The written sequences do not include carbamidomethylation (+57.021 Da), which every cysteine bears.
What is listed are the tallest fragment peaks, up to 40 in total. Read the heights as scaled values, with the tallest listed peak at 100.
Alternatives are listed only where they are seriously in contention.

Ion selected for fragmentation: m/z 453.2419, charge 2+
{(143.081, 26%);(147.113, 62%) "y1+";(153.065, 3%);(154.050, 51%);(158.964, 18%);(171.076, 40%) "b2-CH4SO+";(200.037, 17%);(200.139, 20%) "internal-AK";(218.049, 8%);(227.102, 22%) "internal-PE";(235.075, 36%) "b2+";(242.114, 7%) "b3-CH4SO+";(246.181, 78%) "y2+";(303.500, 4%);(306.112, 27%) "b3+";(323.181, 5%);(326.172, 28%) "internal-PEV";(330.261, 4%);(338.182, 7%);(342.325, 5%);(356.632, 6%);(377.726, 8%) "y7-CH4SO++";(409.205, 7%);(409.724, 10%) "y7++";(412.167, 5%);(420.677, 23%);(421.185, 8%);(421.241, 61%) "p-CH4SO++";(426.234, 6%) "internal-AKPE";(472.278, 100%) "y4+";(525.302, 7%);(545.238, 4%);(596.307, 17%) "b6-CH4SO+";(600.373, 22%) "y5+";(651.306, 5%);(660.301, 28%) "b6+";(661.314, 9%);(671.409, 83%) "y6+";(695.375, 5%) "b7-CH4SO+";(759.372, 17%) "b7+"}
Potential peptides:
1) SM(+15.99)AKPEVK	confident, 99%
Elemental formula: C38H68N10O13S
Share of listed intensity explained: 75%
Bonds covered: 6 of 7
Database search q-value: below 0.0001
From protein: Phosphate-binding protein (pstS, Q6MMH3)
Protein positions: 263-270
Precursor neutral mass: 904.469 Da
Residues whose order the peaks leave open: P5-E6

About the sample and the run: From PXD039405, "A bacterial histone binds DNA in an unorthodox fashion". Conditions of this sample: organism: Bdellovibrio bacteriovorus; material: cells; extract: whole cell extract; method: Q Exactive, HCD, 120 min gradient. The proteins had been digested by trypsin. Fragmentation | HCD.